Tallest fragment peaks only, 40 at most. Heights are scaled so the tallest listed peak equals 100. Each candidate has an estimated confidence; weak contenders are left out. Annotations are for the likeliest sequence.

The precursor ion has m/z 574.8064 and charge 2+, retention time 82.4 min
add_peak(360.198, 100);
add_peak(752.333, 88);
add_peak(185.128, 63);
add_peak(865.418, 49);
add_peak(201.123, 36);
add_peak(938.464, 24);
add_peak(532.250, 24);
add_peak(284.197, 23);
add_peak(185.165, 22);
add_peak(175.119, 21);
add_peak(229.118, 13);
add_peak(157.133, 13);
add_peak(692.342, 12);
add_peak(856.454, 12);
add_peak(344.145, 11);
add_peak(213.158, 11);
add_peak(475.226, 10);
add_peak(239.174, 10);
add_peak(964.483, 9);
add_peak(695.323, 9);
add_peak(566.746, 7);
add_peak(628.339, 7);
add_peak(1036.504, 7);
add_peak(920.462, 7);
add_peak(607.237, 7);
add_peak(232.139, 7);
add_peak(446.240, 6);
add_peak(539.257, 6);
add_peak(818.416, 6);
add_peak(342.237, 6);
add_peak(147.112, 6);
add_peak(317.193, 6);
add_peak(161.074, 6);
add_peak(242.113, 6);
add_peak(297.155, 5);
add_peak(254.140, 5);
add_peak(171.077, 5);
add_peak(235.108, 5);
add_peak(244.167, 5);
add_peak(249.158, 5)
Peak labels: 175.119 -> y(1) +R, 232.139 -> y(2) +G, 360.198 -> y(3) +Q, 475.226 -> y(4) +N(+0.98), 532.250 -> y(5) +G, 752.333 -> y(7) +GY, 865.418 -> y(8) +I, 964.483 -> y(9) +V, 185.128 -> b(2) +IA, 284.197 -> b(3) +V, 157.133 -> a(2), 185.165 -> int VI-CO, 213.158 -> int VI
First choice: IAVIGYGN(+0.98)QGR
Estimated confidence: 0.95
Next best: nothing close
PTMs: deamidation on N8 | Elemental formula: C50H81N15O16 | Theoretical neutral mass: 1147.5986 Da | Cleavages seen: 8 of 10 | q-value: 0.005

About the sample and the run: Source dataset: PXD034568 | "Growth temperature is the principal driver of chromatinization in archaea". Sample details: organism: Methanomassiliicoccus luminyensis; strain: DSM 25720; material: cells; extract: whole cell extract; time: 10 days growth. Proteolysis: trypsin. Spectra from Q Exactive, fragmentation method HCD.